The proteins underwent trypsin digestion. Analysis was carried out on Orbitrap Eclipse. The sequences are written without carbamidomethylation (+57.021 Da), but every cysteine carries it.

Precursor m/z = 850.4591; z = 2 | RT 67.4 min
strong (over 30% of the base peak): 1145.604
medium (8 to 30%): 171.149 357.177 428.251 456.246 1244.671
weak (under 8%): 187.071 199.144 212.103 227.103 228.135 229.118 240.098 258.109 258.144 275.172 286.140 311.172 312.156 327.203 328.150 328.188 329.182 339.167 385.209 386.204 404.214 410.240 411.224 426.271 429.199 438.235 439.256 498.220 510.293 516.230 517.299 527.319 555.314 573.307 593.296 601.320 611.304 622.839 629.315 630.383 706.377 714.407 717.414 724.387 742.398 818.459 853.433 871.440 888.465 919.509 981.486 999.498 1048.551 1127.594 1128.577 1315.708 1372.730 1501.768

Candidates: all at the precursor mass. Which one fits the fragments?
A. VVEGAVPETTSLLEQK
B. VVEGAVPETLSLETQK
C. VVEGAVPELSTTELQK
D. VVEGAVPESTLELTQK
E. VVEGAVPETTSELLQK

Answer: A

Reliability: 99%
Ion assignments: 275.172: y2; 404.214: y3; 517.299: y4; 630.383: y5; 717.414: y6; 818.459: y7; 919.509: y8; 1048.551: y9; 1145.604: y10; 573.307: y10++; 1244.671: y11; 622.839: y11++; 1315.708: y12; 1372.730: y13; 1501.768: y14; 199.144: b2; 328.188: b3; 385.209: b4; 456.246: b5; 555.314: b6; 258.144: y2-NH3; 386.204: y3-H2O; 1127.594: y10-H2O; 1128.577: y10-NH3; 438.235: b5-H2O; 171.149: a2; 428.251: a5; 527.319: a6; 187.071: internal EG; 227.103: internal PE; 228.135: internal GAV; 229.118: internal VE; 240.098: internal EQ-H2O; 258.109: internal EQ; 286.140: internal VEG; 328.150: internal PET; 357.177: internal VEGA; 429.199: internal PETT; 516.230: internal PETTS; 629.315: internal PETTSL